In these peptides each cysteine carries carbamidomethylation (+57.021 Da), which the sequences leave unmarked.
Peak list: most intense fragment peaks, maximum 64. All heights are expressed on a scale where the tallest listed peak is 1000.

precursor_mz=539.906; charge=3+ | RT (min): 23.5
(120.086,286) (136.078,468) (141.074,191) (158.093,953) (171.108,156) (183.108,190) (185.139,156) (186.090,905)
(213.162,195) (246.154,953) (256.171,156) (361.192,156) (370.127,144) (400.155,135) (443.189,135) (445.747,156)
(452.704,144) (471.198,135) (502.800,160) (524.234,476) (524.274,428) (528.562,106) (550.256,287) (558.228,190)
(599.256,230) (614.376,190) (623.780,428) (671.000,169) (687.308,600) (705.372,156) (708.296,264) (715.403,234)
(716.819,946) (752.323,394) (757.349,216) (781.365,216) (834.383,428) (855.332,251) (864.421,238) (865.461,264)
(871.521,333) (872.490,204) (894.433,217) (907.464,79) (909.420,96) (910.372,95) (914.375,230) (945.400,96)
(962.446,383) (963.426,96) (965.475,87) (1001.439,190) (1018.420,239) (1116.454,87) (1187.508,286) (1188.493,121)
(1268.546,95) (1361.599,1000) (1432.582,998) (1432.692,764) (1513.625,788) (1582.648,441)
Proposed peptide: NAADFHQFYYDAR
Probability: 0.99
Molecular formula: C74H96N20O22
Share of listed intensity explained: 44%
Measured neutral mass: 1616.696 Da
Order not shown by the fragments: Y9-D11, A12-R13
Explained peaks: 136.078 imm. Y; 158.093 a2+; 186.090 b2+; 246.154 y2+; 471.198 int(ADFH); 550.256 y8++; 623.780 y9++; 687.308 y5+; 708.296 y11-NH3++; 716.819 y11++; 752.323 y12++; 834.383 y6+; 914.375 b8-NH3+; 945.400 y7-NH3+; 962.446 y7+; 1361.599 y10+

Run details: The biological source of the sample is Opisthorchis viverrini. 15k EVs trypsin-shaved for surface peptides; sonicated to release cargo; pellet solubilised in Triton X-100/SDS for membrane proteins; SDS-PAGE in-gel digestion; Zip-Tip desalting; nanoLC C18 3-40% acetonitrile gradient; TripleTOF 6600 positive-mode IDA. Experimental condition: material: extracellular vesicles pelleting at 15,000 g (microvesicles); extract: EV cargo (luminal) proteins. Digestion protease: trypsin. Mass spectrometer used: TripleTOF 6600.